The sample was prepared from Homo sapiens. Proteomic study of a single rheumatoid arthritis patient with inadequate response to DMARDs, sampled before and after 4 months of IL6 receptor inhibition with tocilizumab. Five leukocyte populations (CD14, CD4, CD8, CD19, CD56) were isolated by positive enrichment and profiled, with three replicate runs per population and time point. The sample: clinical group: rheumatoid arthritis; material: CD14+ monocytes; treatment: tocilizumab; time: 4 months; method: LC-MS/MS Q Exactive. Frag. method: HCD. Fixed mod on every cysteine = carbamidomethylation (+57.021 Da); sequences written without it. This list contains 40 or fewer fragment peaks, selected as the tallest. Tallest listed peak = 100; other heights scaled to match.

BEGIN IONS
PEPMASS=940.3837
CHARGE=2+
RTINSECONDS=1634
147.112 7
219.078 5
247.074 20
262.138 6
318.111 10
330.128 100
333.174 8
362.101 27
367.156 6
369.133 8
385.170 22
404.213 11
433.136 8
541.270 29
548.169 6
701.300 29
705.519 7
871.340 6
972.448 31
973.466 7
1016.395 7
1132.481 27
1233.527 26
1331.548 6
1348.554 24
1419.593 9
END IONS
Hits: {"VDDMADTCGTICHAADK": "high, 99%"}
Molecular formula: C73H118N22O30S3
Monoisotopic mass: 1878.7546 Da
Mass error: -1.0 ppm
Share of listed intensity explained: 85%
Backbone bonds with an ion: 12 of 16
Observed mass: 1878.753 Da
Residues the ladder does not order: V1-D3, G9-I11
Fragment matches:
y1	147.112
y2	262.138
y3	333.174
y4	404.213
y5	541.270
y6	701.300
y9	972.448
y10	1132.481
y11	1233.527
y12	1348.554
y13	1419.593
b3	330.128
internal DM-CO	219.078
internal DM	247.074
internal DMA	318.111
internal DDM	362.101
internal CHA	369.133
internal DDMA	433.136